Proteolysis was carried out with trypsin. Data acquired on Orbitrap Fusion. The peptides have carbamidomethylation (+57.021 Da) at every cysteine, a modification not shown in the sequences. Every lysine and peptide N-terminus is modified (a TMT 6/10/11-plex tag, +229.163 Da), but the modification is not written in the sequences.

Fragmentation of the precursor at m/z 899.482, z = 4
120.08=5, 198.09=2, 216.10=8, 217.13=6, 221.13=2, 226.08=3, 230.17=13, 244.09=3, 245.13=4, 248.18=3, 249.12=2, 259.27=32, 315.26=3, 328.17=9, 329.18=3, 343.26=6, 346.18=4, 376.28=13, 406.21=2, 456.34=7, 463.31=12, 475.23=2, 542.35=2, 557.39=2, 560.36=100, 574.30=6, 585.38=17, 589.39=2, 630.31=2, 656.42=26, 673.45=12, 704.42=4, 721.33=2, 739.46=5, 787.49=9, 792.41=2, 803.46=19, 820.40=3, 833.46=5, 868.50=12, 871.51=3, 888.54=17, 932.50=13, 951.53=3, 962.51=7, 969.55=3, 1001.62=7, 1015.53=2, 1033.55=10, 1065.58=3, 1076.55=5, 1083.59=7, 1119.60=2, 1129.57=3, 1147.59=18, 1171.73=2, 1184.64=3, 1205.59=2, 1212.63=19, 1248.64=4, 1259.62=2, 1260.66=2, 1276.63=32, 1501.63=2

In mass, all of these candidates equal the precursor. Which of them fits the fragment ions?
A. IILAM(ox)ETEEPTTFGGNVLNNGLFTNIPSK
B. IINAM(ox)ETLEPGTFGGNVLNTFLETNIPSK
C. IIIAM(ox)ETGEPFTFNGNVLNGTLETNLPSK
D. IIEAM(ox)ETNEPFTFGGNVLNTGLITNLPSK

Candidate D: IIEAM(ox)ETNEPFTFGGNVLNTGLITNLPSK.

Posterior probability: 99%
Assignments: 560.36 [y3+], 1276.63 [b9+], 656.42 [b4+], 803.46 [b5+], 1212.63 [b9-CH4SO+], 1147.59 [b8+], 585.38 [b3+], 888.54 [y6+], 230.17 [whole tag], 376.28 [y1+], 932.50 [b6+], 463.31 [y2+], 673.45 [y4+], 868.50 [b6-CH4SO+], 1033.55 [b7+], 787.49 [y5+], 328.17 [int(PFT-H2O)], 216.10 [int(TN)], 1083.59 [b8-CH4SO+], 456.34 [b2+], 1001.62 [y7+], 343.26 [b1+], 217.13 [int(PF-CO)], 739.46 [b5-CH4SO+], 120.08 [immonium F], 346.18 [int(PFT)], 1248.64 [a9+], 245.13 [int(PF)], 315.26 [a1+], 1129.57 [b8-H2O+], 226.08 [int(NE-H2O)], 871.51 [y6-NH3+], 969.55 [b7-CH4SO+], 244.09 [int(NE)], 329.18 [int(LNT)], 1171.73 [y9+], 542.35 [y3-H2O+], 1015.53 [b7-H2O+], 1259.62 [b9-NH3+], 221.13 [int(FT-CO)], 198.09 [int(TN-H2O)], 557.39 [a3+], 249.12 [int(FT)]